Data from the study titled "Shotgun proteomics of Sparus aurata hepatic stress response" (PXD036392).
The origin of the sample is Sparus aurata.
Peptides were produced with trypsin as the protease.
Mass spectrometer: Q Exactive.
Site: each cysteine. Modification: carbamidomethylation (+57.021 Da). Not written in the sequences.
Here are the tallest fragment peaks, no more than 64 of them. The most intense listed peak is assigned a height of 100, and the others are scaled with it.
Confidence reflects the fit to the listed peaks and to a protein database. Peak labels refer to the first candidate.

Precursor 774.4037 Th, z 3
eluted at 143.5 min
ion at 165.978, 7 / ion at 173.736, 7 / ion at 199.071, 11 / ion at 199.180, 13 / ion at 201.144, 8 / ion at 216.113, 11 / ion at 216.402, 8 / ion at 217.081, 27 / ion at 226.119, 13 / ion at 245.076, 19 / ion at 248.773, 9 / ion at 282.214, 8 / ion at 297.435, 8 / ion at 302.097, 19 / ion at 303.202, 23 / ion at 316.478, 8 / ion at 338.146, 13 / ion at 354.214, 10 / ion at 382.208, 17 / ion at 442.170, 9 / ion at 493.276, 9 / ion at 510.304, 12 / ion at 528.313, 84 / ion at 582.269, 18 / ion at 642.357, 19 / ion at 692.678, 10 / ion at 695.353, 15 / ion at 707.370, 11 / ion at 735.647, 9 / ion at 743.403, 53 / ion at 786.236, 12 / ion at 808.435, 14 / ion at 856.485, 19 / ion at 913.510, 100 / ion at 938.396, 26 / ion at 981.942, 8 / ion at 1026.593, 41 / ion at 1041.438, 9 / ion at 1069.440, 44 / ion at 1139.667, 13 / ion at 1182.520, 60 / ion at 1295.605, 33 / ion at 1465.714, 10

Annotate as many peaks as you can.
303.20 -> y3; 528.31 -> y5; 642.36 -> y6; 743.40 -> y7; 856.49 -> y8; 913.51 -> y9; 1026.59 -> y10; 1139.67 -> y11; 245.08 -> b2; 302.10 -> b3; 938.40 -> b8; 1069.44 -> b9; 1182.52 -> b10; 1295.61 -> b11; 1465.71 -> b13; 217.08 -> a2; 1041.44 -> a9; 226.12 -> int(PQ); 338.15 -> int(AEH); 382.21 -> int(PQGV)

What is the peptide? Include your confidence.
DEGWLAEHMLILGITNPQGVK - near certain, 99%

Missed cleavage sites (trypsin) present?
No, none.

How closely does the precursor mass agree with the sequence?
The expected m/z is 774.4035, making the error +0.3 ppm.

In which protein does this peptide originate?
phosphoenolpyruvate carboxykinase (GTP) (LOC115570473, A0A671VLK4), residues 270 to 290.